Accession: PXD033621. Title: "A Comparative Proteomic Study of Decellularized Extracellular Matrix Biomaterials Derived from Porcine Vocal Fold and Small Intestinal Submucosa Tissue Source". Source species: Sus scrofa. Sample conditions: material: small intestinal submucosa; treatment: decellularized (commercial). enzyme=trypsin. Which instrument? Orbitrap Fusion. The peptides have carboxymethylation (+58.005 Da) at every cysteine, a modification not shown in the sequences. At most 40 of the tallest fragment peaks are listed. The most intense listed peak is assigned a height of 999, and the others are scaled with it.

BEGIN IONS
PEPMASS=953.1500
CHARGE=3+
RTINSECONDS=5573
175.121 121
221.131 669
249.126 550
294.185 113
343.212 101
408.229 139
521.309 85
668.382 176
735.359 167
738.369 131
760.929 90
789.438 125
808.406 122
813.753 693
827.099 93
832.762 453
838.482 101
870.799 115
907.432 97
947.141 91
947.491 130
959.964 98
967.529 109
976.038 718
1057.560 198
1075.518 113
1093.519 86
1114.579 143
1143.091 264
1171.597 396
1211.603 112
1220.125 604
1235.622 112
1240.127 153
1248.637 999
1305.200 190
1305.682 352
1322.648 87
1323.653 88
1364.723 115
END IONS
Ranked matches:
1. TFIGPGGNM(diox)PGYLRPETAQGIFLNFK: 90%
PTMs: dioxidation on M9; Molecular formula: C131H197N33O37S; Share of listed intensity explained: 72%; Stretches of unproven order: T1-F2, P10-L13, P15-Q19, G20-I21, F25-K26
Peaks accounted for: 221.131 -> a2 | 249.126 -> b2 | 294.185 -> y2 | 408.229 -> y3 | 521.309 -> y4 | 668.382 -> y5 | 738.369 -> b14-H2O++ | 760.929 -> y13++ | 832.762 -> y23+++ | 838.482 -> y7 | 947.141 -> prec-H2O+++ | 947.491 -> prec-NH3+++ | 967.529 -> y17-NH3++ | 976.038 -> y17++ | 1057.560 -> y18++ | 1114.579 -> y19++ | 1143.091 -> y20++ | 1171.597 -> y21++ | 1211.603 -> y22-NH3++ | 1220.125 -> y22++ | 1240.127 -> y23-NH3++ | 1248.637 -> y23++ | 1305.200 -> y24++ | 1364.723 -> y12